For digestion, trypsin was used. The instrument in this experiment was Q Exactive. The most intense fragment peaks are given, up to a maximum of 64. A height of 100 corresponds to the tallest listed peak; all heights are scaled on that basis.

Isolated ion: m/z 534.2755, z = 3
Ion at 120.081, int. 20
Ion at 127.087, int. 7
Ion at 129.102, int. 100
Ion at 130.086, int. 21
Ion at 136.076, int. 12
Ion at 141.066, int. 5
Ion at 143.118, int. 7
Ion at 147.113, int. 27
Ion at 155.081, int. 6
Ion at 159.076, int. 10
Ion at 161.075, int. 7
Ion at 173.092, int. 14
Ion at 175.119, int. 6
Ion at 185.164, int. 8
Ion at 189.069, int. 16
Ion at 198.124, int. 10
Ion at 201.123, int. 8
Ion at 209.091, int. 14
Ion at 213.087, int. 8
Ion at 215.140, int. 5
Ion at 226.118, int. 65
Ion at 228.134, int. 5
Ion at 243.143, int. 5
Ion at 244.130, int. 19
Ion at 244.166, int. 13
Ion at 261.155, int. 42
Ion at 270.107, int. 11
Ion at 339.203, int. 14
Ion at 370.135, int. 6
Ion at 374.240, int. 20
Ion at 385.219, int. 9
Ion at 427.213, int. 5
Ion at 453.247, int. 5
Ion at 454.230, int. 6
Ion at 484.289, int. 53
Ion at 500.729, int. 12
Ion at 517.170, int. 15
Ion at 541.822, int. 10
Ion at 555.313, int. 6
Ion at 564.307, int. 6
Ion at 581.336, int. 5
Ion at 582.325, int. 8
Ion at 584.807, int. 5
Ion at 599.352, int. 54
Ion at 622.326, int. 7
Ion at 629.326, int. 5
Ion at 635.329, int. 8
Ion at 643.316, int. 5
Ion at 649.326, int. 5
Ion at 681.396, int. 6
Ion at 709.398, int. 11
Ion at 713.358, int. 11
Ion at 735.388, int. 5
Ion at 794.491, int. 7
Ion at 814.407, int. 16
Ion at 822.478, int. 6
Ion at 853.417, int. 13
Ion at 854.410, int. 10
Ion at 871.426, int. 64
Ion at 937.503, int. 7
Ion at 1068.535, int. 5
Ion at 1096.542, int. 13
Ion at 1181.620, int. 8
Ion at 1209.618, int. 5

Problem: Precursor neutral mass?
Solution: The expression (m/z − 1.00728) × 3 evaluates to 1599.805 Da.

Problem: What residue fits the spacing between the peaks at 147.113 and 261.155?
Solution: That is a gap of 114.042, so it matches asparagine (N) (residue mass 114.043).

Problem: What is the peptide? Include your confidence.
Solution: MGTNDVRLDPQLNK
How sure: high

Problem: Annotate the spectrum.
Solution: y1-H2O = 129.102, y5 = 599.352, y4-H2O = 484.289, y2 = 261.155, y1 = 147.113, y1-NH3 = 130.086, y3 = 374.240, y2-NH3 = 244.130, b2 = 189.069, int PQL = 339.203, y9++ = 541.822, int RLD = 385.219, y5-NH3 = 582.325, a2 = 161.075, int LDPQ = 454.230, y2-H2O = 243.143, int PQLN = 453.247, y13++ = 735.388